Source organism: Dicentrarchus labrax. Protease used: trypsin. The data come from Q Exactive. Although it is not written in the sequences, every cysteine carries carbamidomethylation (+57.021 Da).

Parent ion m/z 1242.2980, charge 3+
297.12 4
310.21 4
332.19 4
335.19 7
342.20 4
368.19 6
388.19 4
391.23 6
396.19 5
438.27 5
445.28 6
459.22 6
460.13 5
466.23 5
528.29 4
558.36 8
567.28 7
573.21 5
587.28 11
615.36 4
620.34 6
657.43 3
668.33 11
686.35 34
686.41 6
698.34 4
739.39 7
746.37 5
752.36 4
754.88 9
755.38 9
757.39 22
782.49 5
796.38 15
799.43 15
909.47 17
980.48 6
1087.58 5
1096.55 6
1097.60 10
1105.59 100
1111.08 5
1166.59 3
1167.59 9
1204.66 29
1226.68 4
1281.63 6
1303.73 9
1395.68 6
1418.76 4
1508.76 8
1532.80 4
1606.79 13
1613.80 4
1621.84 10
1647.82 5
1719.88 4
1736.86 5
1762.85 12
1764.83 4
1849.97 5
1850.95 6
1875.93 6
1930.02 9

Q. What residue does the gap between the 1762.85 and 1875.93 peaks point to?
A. gap=113.08; residue=leucine or isoleucine (L/I); residue mass=113.08

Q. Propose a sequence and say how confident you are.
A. HPPPVTQPNQANNLLDLLDDNDVVPVIQTTMSTK, probability 99%

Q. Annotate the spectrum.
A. 310.21 -> internal-PVI | 335.19 -> y3 | 342.20 -> internal-LLD | 391.23 -> internal-PPPV | 438.27 -> internal-PVIQ | 460.13 -> internal-DDND | 466.23 -> y4 | 528.29 -> b5 | 567.28 -> y5 | 620.34 -> internal-PPPVTQ | 668.33 -> y6 | 698.34 -> b13++ | 739.39 -> b7-H2O | 746.37 -> b14-NH3++ | 754.88 -> b14++ | 755.38 -> b14++ iso1 | 757.39 -> b7 | 796.38 -> y7 | 909.47 -> y8 | 1087.58 -> y10-H2O | 1096.55 -> b10 | 1105.59 -> y10 | 1167.59 -> b11 | 1204.66 -> y11 | 1281.63 -> b12 | 1303.73 -> y12 | 1395.68 -> b13 | 1418.76 -> y13 | 1508.76 -> b14 | 1532.80 -> y14 | 1621.84 -> b15 | 1647.82 -> y15 | 1736.86 -> b16 | 1762.85 -> y16 | 1849.97 -> b17 | 1850.95 -> b17 iso1 | 1875.93 -> y17

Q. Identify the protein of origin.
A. AP-1 complex subunit gamma (ap1g1, A0A8C4HCM4), residues 616 to 649.

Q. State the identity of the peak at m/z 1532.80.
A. That's y14 at m/z 1532.80, in other words the last 14 residues (NDVVPVIQTTMSTK), charge 1+.

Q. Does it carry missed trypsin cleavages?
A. None present.

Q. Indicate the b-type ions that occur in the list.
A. b5, b7, b10, b11, b12, b13, b14, b15, b16 and b17.